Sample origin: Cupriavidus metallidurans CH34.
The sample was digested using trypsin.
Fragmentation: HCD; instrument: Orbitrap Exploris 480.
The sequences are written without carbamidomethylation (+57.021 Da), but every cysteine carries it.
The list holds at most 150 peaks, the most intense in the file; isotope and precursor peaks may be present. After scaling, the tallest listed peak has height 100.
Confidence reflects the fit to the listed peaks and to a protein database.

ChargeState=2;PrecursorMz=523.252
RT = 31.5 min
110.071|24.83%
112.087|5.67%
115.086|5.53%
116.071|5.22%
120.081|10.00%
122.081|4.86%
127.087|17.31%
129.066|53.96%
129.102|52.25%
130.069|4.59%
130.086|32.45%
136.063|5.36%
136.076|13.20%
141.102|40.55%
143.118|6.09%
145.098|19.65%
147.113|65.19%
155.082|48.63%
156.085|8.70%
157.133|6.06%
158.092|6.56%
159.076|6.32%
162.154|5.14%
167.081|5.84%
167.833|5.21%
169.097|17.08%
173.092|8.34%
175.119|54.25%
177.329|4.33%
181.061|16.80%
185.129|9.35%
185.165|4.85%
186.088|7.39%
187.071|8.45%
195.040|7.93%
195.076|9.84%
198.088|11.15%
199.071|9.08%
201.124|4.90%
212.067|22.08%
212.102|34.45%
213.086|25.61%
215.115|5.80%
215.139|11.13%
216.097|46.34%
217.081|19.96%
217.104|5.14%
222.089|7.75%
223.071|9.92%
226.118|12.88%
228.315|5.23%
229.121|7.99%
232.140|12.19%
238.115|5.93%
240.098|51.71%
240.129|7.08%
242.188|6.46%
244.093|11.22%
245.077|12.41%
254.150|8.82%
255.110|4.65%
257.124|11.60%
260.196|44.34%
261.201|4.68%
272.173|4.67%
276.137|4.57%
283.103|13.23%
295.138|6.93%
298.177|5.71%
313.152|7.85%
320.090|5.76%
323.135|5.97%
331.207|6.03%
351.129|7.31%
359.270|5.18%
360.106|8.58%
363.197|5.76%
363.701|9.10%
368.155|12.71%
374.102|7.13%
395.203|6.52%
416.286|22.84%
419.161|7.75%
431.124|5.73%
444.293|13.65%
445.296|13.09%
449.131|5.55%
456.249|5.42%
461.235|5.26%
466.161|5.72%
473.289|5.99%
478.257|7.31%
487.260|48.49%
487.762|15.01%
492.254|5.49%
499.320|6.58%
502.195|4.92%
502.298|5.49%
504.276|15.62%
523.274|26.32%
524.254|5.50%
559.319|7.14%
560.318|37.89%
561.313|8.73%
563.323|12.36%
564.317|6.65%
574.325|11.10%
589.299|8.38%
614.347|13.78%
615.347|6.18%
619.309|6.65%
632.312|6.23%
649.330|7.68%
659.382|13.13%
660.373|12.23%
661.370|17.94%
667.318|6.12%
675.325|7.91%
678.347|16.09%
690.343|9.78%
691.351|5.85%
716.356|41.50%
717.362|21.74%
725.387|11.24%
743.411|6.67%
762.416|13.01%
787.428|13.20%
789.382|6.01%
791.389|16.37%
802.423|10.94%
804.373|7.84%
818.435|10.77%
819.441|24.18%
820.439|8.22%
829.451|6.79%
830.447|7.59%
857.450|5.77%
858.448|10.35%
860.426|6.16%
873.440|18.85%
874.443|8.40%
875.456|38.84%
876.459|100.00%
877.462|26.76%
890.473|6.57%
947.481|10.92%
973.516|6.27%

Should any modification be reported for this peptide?
Yes. To report: cyclisation to pyroglutamate on the N-terminus and oxidation on M5.

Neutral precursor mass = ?
The m/z less the proton mass (1.00728), all multiplied by 2, is 1044.489 Da.

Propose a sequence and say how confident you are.
[Gln->pyro-Glu]-QQQDM[Oxidation]GVLK
Confidence: secure, 99%
Other candidates: none in contention

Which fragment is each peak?
147.11 is y1 +K; 260.20 is y2 +L; 416.29 is y4 +GV; 563.32 is y5 +M[Oxidation]; 678.35 is y6 +D; 240.10 is b2 +[Gln->pyro-Glu]-QQ; 368.16 is b3 +Q; 129.10 is y1-H2O; 130.09 is y1-NH3; 242.19 is y2-H2O; 499.32 is y5-CH4SO; 614.35 is y6-CH4SO; 789.38 is y7-NH3; 222.09 is b2-H2O; 223.07 is b2-NH3; 351.13 is b3-NH3; 466.16 is b4-NH3; 212.10 is a2; 261.20 is y2 iso1; 615.35 is y6-CH4SO iso1

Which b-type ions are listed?
b2 and b3.